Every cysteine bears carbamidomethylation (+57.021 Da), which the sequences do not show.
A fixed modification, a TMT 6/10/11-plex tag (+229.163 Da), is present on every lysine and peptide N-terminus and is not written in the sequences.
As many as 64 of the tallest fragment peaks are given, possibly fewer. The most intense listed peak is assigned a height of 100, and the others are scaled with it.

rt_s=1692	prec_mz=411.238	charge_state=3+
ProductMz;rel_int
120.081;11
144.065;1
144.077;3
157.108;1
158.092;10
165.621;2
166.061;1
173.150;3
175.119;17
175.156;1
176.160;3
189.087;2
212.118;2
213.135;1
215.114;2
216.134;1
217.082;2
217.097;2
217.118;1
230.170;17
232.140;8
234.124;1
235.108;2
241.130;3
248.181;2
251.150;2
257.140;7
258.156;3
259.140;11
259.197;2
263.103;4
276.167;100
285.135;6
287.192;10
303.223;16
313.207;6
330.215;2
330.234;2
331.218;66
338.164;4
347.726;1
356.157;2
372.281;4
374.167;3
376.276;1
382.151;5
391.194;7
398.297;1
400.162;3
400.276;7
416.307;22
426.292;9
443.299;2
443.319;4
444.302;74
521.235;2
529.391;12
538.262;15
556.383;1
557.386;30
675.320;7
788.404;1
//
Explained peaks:
120.081 immonium F
157.108 y1-H2O
158.092 y1-NH3
175.119 y1
189.087 internal DT-CO
217.082 internal DT
230.170 tag ion
235.108 internal FD-CO
251.150 internal LH
257.140 internal HF-CO
258.156 y2-H2O
259.140 y2-NH3
263.103 internal FD
276.167 y2
285.135 internal HF
303.223 a1
331.218 b1
338.164 y5++
347.726 b4++
374.167 y3-NH3
391.194 y3
400.162 internal HFD
416.307 a2
426.292 b2-H2O
444.302 b2
521.235 y4-NH3
529.391 a3
538.262 y4
557.386 b3
675.320 y5
788.404 y6
Candidates:
1. TLLHFDTR - secure
Mods: only the fixed ones | Theoretical neutral mass: 1230.6924 Da | Explained intensity: 84% | Cleavages seen: 7 of 7 | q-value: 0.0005 | Measured neutral mass: 1230.692 Da | Order not shown by the fragments: none

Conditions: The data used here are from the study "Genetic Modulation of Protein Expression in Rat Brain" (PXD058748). Source organism: Rattus norvegicus. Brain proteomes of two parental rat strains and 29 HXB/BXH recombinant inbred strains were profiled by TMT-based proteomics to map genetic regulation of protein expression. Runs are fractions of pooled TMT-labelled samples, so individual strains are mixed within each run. Experimental condition: material: whole brain. The protease used was trypsin. Measured on Orbitrap Fusion (HCD).